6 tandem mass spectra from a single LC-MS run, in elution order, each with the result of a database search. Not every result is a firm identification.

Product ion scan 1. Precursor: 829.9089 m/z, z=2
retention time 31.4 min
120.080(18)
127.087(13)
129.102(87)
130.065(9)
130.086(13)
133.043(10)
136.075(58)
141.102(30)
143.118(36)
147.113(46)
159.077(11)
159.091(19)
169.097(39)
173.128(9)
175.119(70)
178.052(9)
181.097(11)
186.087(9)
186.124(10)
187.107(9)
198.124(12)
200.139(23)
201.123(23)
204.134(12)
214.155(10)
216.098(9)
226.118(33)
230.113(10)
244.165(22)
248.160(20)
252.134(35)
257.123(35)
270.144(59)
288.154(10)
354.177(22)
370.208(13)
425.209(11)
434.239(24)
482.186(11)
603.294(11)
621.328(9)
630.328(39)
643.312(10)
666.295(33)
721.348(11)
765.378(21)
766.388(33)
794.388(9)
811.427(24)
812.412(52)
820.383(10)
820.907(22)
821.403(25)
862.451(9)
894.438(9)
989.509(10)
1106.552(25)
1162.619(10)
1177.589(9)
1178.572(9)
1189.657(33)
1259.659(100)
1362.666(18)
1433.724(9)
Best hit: (+57.02)-APAGQANQVTTEWTK (60%)
Matched peaks: y1-H2O 129.102; y1-NH3 130.086; y1 147.113; imm W 159.091; a2 198.124; b2 226.118; y2 248.160; int. AGQ 257.123; b4 354.177; y3 434.239; y6 765.378; p-H2O^2 820.907; p-NH3^2 821.403; b9 894.438; y9 1106.552; y10 1177.589; y12 1362.666

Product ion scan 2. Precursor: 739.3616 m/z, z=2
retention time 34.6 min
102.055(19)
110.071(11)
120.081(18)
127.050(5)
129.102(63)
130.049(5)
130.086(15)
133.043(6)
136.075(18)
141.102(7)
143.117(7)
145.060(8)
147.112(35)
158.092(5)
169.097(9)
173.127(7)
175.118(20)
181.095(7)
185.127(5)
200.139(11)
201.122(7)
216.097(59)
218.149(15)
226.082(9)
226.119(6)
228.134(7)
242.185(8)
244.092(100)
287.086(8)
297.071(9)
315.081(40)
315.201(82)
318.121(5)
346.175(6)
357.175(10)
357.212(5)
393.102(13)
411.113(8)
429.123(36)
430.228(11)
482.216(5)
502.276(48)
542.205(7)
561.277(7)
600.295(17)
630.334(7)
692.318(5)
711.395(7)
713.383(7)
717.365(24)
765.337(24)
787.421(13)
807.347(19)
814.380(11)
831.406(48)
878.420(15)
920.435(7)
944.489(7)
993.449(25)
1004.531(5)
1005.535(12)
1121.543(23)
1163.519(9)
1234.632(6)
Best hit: (+57.02)-DAIKDIGYDDPAK (60%); or D(+57.02)AIKDIGYDDPAK (15%)
Matched peaks (first sequence): y1-H2O 129.102; y1-NH3 130.086; imm Y 136.075; int. PA-CO 141.102; a1 145.060; y1 147.112; int. PA 169.097; int. AI 185.127; y2-H2O 200.139; y2-NH3 201.122; a2 216.097; y2 218.149; b2-H2O 226.082; int. IK 242.185; b2 244.092; y3 315.201; b3 357.175; int. IKD 357.212; y4 430.228; y10^2 561.277; b5 600.295; b6 713.383; y7 765.337; y8 878.420; y9 993.449; y10 1121.543; b10 1163.519; y11 1234.632

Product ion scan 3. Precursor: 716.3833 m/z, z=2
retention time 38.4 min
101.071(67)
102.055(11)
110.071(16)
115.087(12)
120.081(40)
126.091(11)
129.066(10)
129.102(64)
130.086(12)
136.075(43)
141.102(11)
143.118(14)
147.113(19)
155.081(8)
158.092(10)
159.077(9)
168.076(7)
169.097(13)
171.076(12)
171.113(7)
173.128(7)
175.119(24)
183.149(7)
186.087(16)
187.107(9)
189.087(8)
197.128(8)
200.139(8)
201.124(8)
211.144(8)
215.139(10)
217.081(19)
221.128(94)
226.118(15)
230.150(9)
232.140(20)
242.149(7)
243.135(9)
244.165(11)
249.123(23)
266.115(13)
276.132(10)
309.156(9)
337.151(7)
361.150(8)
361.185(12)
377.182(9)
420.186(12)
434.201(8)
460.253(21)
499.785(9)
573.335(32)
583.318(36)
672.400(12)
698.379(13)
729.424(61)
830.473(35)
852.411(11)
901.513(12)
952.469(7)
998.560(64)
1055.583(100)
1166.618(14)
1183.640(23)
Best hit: TFQGPATGVIVE(+57.02)R (75%)
Matched peaks: imm Q 101.071; imm F 120.081; int. PA-CO 141.102; int. GP 155.081; y1-NH3 158.092; int. TG 159.077; int. PA 169.097; y1 175.119; int. QG 186.087; a2 221.128; int. GPA 226.118; b2 249.123; int. FQ 276.132; y2 361.185; b3 377.182; b4 434.201; y3 460.253; y9^2 499.785; y4 573.335; y11-H2O^2 583.318; y5 672.400; y6 729.424; y7 830.473; y8 901.513; y9 998.560; y10 1055.583; y11-NH3 1166.618; y11 1183.640

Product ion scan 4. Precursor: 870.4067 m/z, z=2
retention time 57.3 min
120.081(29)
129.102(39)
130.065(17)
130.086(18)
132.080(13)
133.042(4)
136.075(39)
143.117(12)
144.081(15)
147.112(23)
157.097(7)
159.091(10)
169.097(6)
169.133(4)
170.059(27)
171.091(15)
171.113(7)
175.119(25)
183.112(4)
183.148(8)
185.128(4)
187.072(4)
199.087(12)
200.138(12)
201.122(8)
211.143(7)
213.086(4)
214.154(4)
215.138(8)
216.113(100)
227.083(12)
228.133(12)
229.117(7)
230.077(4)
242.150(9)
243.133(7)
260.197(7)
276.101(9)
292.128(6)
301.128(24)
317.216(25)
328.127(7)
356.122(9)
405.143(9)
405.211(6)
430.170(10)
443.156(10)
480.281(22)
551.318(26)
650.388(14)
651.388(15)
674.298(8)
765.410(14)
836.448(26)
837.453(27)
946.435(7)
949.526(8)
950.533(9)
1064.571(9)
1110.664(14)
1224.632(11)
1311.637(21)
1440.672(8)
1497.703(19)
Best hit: (+57.02)-WGESC(+57.02)NLADVAYGIK (70%)
Matched peaks: y1-H2O 129.102; y1-NH3 130.086; imm C(cam) 133.042; imm Y 136.075; y1 147.112; imm W 159.091; a1 216.113; y2 260.197; int. AYG 292.128; b2 301.128; y3 317.216; int. AYGI 405.211; b3 430.170; y4 480.281; y5 551.318; y6 650.388; y7 765.410; y8 836.448; y8 13C 837.453; y9 949.526; y9 13C 950.533

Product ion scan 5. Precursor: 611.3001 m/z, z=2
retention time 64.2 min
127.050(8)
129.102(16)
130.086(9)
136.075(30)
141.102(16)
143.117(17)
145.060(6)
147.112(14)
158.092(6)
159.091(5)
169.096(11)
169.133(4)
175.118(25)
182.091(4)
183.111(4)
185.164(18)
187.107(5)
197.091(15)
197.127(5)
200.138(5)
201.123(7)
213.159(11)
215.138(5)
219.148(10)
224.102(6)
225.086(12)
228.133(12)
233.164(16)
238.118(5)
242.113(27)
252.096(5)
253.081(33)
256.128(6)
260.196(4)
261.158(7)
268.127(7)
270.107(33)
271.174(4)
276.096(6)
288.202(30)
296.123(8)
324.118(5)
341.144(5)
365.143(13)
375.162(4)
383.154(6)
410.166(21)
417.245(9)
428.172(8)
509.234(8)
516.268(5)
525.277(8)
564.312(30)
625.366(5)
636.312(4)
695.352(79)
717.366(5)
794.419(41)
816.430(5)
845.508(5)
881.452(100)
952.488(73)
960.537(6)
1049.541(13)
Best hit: (+57.02)-DPASVMFELR (50%); or D(+57.02)PASVMFELR (40%)
From protein: Multifunctional fusion protein (rbcS, Q9TK51)
Matched peaks (first sequence): int. PA-CO 141.102; a1 145.060; y1-NH3 158.092; int. PA 169.096; y1 175.118; int. SV 187.107; int. PAS-H2O 238.118; a2 242.113; b2-H2O 252.096; int. PAS 256.128; b2 270.107; y2-NH3 271.174; y2 288.202; b3 341.144; b4-H2O 410.166; y3 417.245; b4 428.172; b5-H2O 509.234; y9-H2O^2 516.268; y9^2 525.277; y4 564.312; y5 695.352; y6 794.419; y7 881.452; y8 952.488; y9 1049.541

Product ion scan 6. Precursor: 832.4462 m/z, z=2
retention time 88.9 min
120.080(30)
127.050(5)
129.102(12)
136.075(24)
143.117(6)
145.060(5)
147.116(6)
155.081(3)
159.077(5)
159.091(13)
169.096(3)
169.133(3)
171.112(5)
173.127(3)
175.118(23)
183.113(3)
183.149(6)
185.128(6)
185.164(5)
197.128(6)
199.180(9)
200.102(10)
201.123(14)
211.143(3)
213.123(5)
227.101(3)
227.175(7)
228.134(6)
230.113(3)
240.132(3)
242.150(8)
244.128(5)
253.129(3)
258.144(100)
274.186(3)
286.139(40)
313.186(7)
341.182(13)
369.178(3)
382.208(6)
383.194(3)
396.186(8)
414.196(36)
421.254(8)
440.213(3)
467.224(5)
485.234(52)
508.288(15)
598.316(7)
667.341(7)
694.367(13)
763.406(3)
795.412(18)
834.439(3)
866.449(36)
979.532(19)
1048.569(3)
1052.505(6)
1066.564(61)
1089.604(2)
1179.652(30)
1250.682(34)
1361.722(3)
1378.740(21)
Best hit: (+57.02)-DLQALSLATWSFVR (40%); or D(+57.02)LQALSLATWSFVR (30%)
Matched peaks (first sequence): imm F 120.080; a1 145.060; imm W 159.091; int. LS-CO 173.127; y1 175.118; int. LS-H2O 183.113; int. AL 185.128; int. QA 200.102; int. LS 201.123; int. LQ 242.150; a2 258.144; y2 274.186; b2 286.139; int. LQA 313.186; b3-H2O 396.186; b3 414.196; y3 421.254; b4-H2O 467.224; b4 485.234; y4 508.288; b5 598.316; b6-H2O 667.341; y5 694.367; y6 795.412; y7 866.449; y8 979.532; y9 1066.564; y10 1179.652; y11 1250.682; y12-NH3 1361.722; y12 1378.740

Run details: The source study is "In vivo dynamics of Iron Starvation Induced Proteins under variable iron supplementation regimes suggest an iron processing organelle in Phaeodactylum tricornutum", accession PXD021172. Organism(s): Phaeodactylum tricornutum. Sample details: material: cells. The digesting enzyme was trypsin. Which instrument? Q Exactive Plus.